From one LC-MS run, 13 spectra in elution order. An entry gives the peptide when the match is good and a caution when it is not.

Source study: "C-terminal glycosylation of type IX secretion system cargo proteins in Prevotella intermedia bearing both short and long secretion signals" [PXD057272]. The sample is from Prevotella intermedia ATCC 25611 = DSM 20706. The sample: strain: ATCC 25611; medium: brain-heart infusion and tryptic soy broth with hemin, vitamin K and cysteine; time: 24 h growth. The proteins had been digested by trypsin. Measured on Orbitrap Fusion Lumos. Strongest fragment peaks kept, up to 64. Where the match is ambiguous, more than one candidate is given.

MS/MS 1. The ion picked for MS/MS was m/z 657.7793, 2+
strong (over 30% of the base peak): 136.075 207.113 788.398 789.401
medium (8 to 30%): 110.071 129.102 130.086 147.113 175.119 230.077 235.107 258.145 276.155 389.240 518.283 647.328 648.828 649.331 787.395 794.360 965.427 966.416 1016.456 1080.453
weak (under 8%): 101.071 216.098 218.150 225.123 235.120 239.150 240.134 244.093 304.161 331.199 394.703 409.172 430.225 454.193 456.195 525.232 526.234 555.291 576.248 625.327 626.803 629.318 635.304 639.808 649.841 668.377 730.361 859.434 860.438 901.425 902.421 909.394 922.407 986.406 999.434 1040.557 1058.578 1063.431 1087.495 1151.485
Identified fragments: 147.113 y1; 276.155 y2; 389.240 y3; 518.283 y4; 647.328 y5; 794.360 y6; 909.394 y7; 966.416 y8; 1080.453 y9; 1151.485 y10; 576.248 y10(2+); 235.107 b2; 129.102 y1-H2O; 130.086 y1-NH3; 258.145 y2-H2O; 629.318 y5-H2O; 730.361 y6-CH4SO; 1016.456 y9-CH4SO; 1063.431 y9-NH3; 1087.495 y10-CH4SO; 207.113 a2; 136.075 immonium Y
Possible peptides:
1. YANGN[Deamidated]M[Oxidation]EELEK (confidence 0.50)
2. YAN[Deamidated]GNM[Oxidation]EELEK (confidence 0.45)

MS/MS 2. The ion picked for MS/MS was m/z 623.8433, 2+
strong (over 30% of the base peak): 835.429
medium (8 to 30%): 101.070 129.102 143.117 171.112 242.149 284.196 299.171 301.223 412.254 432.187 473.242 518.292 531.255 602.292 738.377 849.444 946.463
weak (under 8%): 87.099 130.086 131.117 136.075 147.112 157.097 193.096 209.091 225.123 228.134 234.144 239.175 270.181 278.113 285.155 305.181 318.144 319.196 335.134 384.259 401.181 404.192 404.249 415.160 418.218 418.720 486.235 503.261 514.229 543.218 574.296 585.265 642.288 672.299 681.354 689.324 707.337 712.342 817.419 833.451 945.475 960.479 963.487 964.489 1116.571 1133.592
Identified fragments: none made
Possible peptides: unidentified

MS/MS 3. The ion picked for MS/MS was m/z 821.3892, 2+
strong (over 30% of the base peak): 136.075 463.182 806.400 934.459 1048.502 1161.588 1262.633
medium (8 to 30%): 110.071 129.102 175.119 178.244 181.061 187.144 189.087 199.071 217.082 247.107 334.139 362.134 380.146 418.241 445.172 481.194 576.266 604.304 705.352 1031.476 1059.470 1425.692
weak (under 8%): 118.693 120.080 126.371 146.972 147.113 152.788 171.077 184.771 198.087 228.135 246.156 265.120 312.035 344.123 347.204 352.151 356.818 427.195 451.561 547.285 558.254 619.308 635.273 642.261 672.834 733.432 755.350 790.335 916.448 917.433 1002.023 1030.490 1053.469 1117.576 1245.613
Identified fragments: 175.119 y1; 246.156 y2; 347.204 y3; 418.241 y4; 547.285 y5; 604.304 y6; 705.352 y7; 806.400 y8; 934.459 y9; 1048.502 y10; 1161.588 y11; 1262.633 y12; 1425.692 y13; 217.082 b2; 380.146 b3; 481.194 b4; 916.448 y9-H2O; 917.433 y9-NH3; 1030.490 y10-H2O; 1031.476 y10-NH3; 1245.613 y12-NH3; 199.071 b2-H2O; 362.134 b3-H2O; 463.182 b4-H2O; 576.266 b5-H2O; 189.087 a2; 352.151 a3; 228.135 int(IN); 247.107 int(YT-H2O); 265.120 int(YT); 136.075 immonium Y
Possible peptides:
1. [Acetyl]-SSYTINQTTGEATAR (confidence 0.90)

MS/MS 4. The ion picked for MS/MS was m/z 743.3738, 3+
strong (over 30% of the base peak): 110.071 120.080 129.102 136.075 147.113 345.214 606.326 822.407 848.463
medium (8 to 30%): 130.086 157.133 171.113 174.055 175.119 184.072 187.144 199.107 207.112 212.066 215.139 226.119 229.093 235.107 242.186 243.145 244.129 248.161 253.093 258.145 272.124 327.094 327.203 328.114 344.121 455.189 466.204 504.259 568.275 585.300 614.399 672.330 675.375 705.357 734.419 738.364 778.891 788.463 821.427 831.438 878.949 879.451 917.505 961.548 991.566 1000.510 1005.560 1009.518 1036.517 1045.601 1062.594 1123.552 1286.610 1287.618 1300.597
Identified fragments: 147.113 y1; 248.161 y2; 345.214 y3; 606.326 y6; 734.419 y7; 848.463 y8; 961.548 y9; 1062.594 y10; 705.357 y12(2+); 778.891 y13(2+); 822.407 y14(2+); 878.949 y15(2+); 1000.510 y17(2+); 229.093 b2; 344.121 b3; 585.300 b5; 672.330 b6; 129.102 y1-H2O; 130.086 y1-NH3; 327.203 y3-H2O; 831.438 y8-NH3; 212.066 b2-NH3; 327.094 b3-NH3; 455.189 b4-NH3; 568.275 b5-NH3; 171.113 int(PT-CO); 187.144 int(TI-CO); 199.107 int(PT); 207.112 int(SF-CO); 215.139 int(TI); 235.107 int(SF); 242.186 int(KI); 243.145 int(NK); 244.129 int(DK); 120.080 immonium F; 879.451 y15(2+) 13C
Possible peptides:
1. NNDKISFEW[Dioxidation]TINKGGFPTK (confidence 0.85)

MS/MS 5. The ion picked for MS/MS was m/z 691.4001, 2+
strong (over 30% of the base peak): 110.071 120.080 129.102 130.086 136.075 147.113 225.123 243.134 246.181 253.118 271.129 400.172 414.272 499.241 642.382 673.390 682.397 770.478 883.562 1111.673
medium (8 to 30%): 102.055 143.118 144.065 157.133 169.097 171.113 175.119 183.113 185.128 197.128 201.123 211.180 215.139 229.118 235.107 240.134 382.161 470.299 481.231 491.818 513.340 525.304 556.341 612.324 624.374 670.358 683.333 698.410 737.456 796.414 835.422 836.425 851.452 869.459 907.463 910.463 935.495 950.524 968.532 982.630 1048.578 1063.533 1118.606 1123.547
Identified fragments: 147.113 y1; 246.181 y2; 414.272 y4; 513.340 y5; 642.382 y6; 770.478 y7; 883.562 y8; 982.630 y9; 491.818 y9(2+); 1111.673 y10; 556.341 y10(2+); 271.129 b2; 400.172 b3; 499.241 b4; 612.324 b5; 869.459 b7; 968.532 b8; 129.102 y1-H2O; 130.086 y1-NH3; 624.374 y6-H2O; 253.118 b2-H2O; 382.161 b3-H2O; 481.231 b4-H2O; 851.452 b7-H2O; 950.524 b8-H2O; 1118.606 b10-H2O; 144.065 a1; 243.134 a2; 682.397 parent-H2O(2+); 143.118 int(AV-CO); 169.097 int(PA); 171.113 int(AV); 197.128 int(VP); 201.123 int(VE-CO); 229.118 int(VE); 470.299 int(EVIK); 102.055 immonium E
Possible peptides:
1. [Acetyl]-EVEVIKEVPAVK (confidence 0.60)

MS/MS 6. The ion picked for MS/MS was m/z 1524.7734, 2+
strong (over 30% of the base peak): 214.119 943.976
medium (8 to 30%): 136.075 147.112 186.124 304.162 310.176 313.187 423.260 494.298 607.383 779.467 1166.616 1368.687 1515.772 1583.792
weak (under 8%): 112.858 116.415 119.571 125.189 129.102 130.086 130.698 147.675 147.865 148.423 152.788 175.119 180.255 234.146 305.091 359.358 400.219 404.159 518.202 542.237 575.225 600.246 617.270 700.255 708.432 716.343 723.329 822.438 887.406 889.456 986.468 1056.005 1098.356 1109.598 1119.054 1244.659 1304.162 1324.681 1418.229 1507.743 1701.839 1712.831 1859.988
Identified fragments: 147.112 y1; 310.176 y2; 423.260 y3; 494.298 y4; 607.383 y5; 708.432 y6; 779.467 y7; 1859.988 y16; 1109.598 y20(2+); 1166.616 y21(2+); 1244.659 y23(2+); 1324.681 y24(2+); 214.119 b2; 313.187 b3; 400.219 b4; 617.270 b6; 716.343 b7; 887.406 b9; 986.468 b10; 129.102 y1-H2O; 130.086 y1-NH3; 542.237 b5-H2O; 600.246 b6-NH3; 186.124 a2; 1515.772 parent-NH3(2+); 305.091 int(SC[Carbamidomethyl]G); 404.159 int(VSC[Carbamidomethyl]G); 136.075 immonium Y
Possible peptides:
1. NVVSC[Carbamidomethyl]GVNGVTTELNRPINEDATIALYK isolated at M+1 (confidence 0.98)

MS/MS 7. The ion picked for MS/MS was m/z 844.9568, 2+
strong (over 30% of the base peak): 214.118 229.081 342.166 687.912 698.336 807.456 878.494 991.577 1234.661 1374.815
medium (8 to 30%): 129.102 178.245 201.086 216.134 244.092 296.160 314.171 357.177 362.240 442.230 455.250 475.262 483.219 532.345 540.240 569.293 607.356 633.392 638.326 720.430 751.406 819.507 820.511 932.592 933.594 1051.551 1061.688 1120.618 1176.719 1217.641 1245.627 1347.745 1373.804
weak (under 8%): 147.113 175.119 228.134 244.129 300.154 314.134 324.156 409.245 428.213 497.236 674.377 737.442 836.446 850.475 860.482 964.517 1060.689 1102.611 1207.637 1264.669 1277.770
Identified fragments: 147.113 y1; 362.240 y3; 532.345 y5; 633.392 y6; 720.430 y7; 807.456 y8; 878.494 y9; 991.577 y10; 1120.618 y11; 1234.661 y12; 1347.745 y13; 674.377 y13(2+); 229.081 b2; 342.166 b3; 455.250 b4; 569.293 b5; 698.336 b6; 129.102 y1-H2O; 860.482 y9-H2O; 1102.611 y11-H2O; 1217.641 y12-NH3; 324.156 b3-H2O; 201.086 a2; 314.171 a3; 836.446 parent-NH3(2+); 216.134 int(SK); 228.134 int(IN); 244.092 int(NE); 357.177 int(INE); 428.213 int(NEIA)
Possible peptides:
1. [Acetyl]-ADIINEIASSTGISKK (confidence 0.85)

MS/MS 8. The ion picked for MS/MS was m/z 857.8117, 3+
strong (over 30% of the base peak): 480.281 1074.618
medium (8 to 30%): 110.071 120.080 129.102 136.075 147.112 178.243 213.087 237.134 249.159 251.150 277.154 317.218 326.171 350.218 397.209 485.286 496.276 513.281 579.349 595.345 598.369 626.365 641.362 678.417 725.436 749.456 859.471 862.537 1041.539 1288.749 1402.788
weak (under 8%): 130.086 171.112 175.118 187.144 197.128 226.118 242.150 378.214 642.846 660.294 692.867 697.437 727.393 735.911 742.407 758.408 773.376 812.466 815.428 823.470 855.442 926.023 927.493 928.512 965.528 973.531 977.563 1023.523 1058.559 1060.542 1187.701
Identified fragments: 147.112 y1; 317.218 y3; 480.281 y4; 579.349 y5; 678.417 y6; 749.456 y7; 862.537 y8; 977.563 y9; 1074.618 y10; 1187.701 y11; 1288.749 y12; 1402.788 y13; 973.531 y18(2+); 277.154 b2; 513.281 b4; 626.365 b5; 725.436 b6; 812.466 b7; 927.493 b8; 1041.539 b9; 692.867 b12(2+); 855.442 b15(2+); 129.102 y1-H2O; 130.086 y1-NH3; 1023.523 b9-H2O; 249.159 a2; 485.286 a4; 598.369 a5; 697.437 a6; 171.112 int(AV); 213.087 int(PD); 237.134 int(VH); 251.150 int(HL); 326.171 int(LPD); 350.218 int(IVH); 397.209 int(PDLA); 496.276 int(PDLAV); 595.345 int(PDLAVV); 110.071 immonium H; 136.075 immonium Y
Possible peptides:
1. YIVHLVSN[Deamidated]NKNTLPDLAVVYGLK (confidence 0.80)
2. YIVHLVSNN[Deamidated]KNTLPDLAVVYGLK (confidence 0.20)

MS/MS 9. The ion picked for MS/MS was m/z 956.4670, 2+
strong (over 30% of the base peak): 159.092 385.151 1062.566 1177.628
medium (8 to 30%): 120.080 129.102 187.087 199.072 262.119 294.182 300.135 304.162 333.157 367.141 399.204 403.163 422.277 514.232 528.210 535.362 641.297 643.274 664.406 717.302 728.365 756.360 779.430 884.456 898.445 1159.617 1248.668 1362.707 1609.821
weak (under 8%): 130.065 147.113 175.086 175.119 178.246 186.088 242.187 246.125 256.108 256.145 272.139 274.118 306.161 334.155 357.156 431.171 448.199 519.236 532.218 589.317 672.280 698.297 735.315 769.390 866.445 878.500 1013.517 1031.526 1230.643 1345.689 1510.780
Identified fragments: 147.113 y1; 294.182 y2; 422.277 y3; 535.362 y4; 664.406 y5; 779.430 y6; 878.500 y7; 1177.628 y9; 589.317 y9(2+); 1248.668 y10; 1362.707 y11; 403.163 b3; 735.315 b6; 129.102 y1-H2O; 1062.566 y8-H2O; 1159.617 y9-H2O; 1230.643 y10-H2O; 1345.689 y11-NH3; 199.072 b2-H2O; 385.151 b3-H2O; 532.218 b4-H2O; 717.302 b6-H2O; 186.088 int(NA); 242.187 int(LK); 246.125 int(SW-CO); 256.108 int(SW-H2O); 262.119 int(FN); 272.139 int(PW[Oxidation]-CO); 274.118 int(SW); 300.135 int(PW[Oxidation]); 306.161 int(WF-CO); 333.157 int(FNA); 334.155 int(WF); 399.204 int(PW[Oxidation]V); 448.199 int(WFN); 514.232 int(PW[Oxidation]VD); 519.236 int(WFNA); 643.274 int(PW[Oxidation]VDE); 756.360 int(PW[Oxidation]VDEL); 120.080 immonium F; 159.092 immonium W
Possible peptides:
1. ESWFNAPW[Oxidation]VDELKFK (confidence 0.65)
2. ESWFNAP[Oxidation]WVDELKFK (confidence 0.05)

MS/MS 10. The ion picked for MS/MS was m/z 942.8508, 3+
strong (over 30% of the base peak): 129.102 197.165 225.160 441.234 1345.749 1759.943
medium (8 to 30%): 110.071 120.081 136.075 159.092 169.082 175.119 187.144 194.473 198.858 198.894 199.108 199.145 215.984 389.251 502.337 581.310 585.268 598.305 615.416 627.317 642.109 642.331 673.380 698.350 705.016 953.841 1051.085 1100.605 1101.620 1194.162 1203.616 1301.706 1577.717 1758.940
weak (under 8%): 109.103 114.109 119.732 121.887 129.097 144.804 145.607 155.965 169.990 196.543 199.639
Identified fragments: 389.251 y4; 502.337 y5; 615.416 y6; 1345.749 y12; 673.380 y12(2+); 1758.940 y16; 1051.085 y19(2+); 1100.605 y20(2+); 1301.706 y23(2+); 225.160 b2; 441.234 b4; 627.317 b5; 129.102 y1-H2O; 197.165 a2; 199.108 int(TP); 136.075 immonium Y; 159.092 immonium W; 1759.943 y16 13C
Possible peptides:
1. [Delta:H(2)C(2)]-VVTDWVTIKPNTTPENYNILIGGKK (confidence 0.35)

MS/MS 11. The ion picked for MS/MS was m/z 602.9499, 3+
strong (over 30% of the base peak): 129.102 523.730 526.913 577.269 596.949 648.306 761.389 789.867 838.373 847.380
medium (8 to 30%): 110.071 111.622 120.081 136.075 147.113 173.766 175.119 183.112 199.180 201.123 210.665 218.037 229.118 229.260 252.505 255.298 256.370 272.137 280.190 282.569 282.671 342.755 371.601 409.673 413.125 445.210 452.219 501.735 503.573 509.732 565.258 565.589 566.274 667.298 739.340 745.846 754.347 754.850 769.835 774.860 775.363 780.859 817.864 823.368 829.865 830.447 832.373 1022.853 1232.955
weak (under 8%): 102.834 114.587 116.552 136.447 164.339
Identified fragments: 175.119 y1; 577.269 y5; 648.306 y6; 761.389 y7; 754.347 y13(2+); 789.867 y14(2+); 526.913 y14(3+); 847.380 y15(2+); 565.258 y15(3+); 229.118 b2; 272.137 y2-NH3; 667.298 y11-H2O(2+); 780.859 y14-H2O(2+); 838.373 y15-H2O(2+); 201.123 a2; 596.949 parent-H2O(3+); 120.081 immonium F; 136.075 immonium Y; 565.589 y15(3+) 13C; 754.850 y13(2+) 13C
Possible peptides:
1. LDAGVYLFELASSNNR, carrying a calcium ion in place of two protons (+37.947 Da) at an undetermined site (confidence 0.40)

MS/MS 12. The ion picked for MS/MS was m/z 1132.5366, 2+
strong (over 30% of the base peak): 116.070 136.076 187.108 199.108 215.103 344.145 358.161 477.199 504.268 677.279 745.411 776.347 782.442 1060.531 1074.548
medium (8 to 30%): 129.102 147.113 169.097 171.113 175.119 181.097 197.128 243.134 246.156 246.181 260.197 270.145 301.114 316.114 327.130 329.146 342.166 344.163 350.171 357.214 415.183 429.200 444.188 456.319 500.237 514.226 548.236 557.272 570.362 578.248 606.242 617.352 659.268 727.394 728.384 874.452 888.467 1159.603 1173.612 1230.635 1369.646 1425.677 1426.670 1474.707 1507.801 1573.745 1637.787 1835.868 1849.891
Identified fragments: 147.113 y1; 246.181 y2; 504.268 y4; 617.352 y5; 745.411 y6; 874.452 y7; 1060.531 y8; 1159.603 y9; 1230.635 y10; 1474.707 y12; 1835.868 y15; 215.103 b2; 358.161 b3; 429.200 b4; 129.102 y1-H2O; 357.214 y3-H2O; 727.394 y6-H2O; 728.384 y6-NH3; 187.108 a2; 169.097 int(AP); 171.113 int(AV); 181.097 int(PT-H2O); 199.108 int(PT); 243.134 int(VE[Methyl]); 270.145 int(APT); 316.114 int(DEA); 415.183 int(DEAV); 444.188 int(WEQ); 477.199 int(PTYD); 500.237 int(EQIE); 557.272 int(WEQI); 606.242 int(PTYDE); 677.279 int(PTYDEA); 136.076 immonium Y
Possible peptides:
1. DVE[Methyl]APTYDEAVWEQIEEVK (confidence 0.85)

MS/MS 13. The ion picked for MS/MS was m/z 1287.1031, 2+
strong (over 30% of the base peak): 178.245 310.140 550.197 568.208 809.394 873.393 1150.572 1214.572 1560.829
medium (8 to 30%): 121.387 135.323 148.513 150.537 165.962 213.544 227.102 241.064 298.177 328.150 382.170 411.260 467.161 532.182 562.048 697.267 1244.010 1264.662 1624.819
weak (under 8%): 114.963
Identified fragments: 873.393 y7; 1214.572 y10; 1624.819 y14; 241.064 b2; 467.161 b4; 568.208 b5; 809.394 y7-CH4SO; 1150.572 y10-CH4SO; 1560.829 y14-CH4SO; 550.197 b5-H2O; 697.267 b6-H2O; 298.177 int(PSL); 310.140 int(PET-H2O); 328.150 int(PET); 411.260 int(PSLL)
Possible peptides:
1. C[Pyro-carbamidomethyl]PPETFSFPSLLPMIPGM[Oxidation]YAYR (confidence 0.25)
2. C[Pyro-carbamidomethyl]PPETFSFPSLLPMIP[Oxidation]GMYAYR (confidence 0.15)